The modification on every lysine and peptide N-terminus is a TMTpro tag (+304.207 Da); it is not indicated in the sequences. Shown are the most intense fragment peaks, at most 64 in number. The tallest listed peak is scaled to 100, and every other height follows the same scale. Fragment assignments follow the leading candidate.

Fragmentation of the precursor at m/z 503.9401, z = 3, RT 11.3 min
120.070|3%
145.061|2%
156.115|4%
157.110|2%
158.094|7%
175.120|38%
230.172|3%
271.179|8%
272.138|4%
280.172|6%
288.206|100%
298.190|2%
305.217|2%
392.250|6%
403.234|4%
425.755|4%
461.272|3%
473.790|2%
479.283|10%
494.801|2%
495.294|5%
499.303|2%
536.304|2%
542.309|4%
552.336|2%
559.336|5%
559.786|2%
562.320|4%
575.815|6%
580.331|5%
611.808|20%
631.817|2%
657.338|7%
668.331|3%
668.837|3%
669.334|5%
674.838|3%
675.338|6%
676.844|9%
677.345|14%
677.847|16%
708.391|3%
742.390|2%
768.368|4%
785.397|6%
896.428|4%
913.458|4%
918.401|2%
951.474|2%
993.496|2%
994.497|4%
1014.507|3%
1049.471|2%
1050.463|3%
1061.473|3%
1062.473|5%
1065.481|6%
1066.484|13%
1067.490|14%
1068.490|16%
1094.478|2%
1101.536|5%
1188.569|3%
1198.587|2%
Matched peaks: 175.120 = y1 +R | 288.206 = y2 +L | 403.234 = y3 +D | 559.336 = y4 +R | 280.172 = y4^2+ | 559.786 = y9^2+ | 392.250 = b1 +S | 479.283 = b2 +S | 580.331 = b3 +T | 708.391 = b4 +Q | 951.474 = b6 +QD | 611.808 = b8^2+ +RD | 157.110 = y1-18 | 158.094 = y1-17 | 271.179 = y2-17 | 542.309 = y4-17 | 657.338 = y5-17 | 785.397 = y6-17 | 913.458 = y7-17 | 1014.507 = y8-17 | 1101.536 = y9-17 | 461.272 = b2-18 | 562.320 = b3-18 | 552.336 = a3 | 272.138 = internal DR | 305.217 = cleaved tag
Proposed sequence: SSTQQDRDLR
Certainty: very high, 99%
Modified residues: only the fixed ones | Molecular formula: C54[13C]7H105N19[15N]2O23 | Theoretical neutral mass: 1508.7868 Da | Mass error: +7.7 ppm | Matched intensity: 59% | Backbone bonds with an ion: 8 of 9 | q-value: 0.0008 | Organism: Mus musculus | Neutral mass: 1508.798 Da

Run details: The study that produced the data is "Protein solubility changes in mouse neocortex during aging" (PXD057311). The sample was taken from Mus musculus. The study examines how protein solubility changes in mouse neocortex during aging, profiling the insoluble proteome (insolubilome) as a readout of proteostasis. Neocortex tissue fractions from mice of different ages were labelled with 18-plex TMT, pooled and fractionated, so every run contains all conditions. The sample: run type: fraction series; material: neocortex; fraction: basic pH fraction 30. Protease used: trypsin. Note that the data were acquired on Orbitrap Exploris 480 with HCD fragmentation.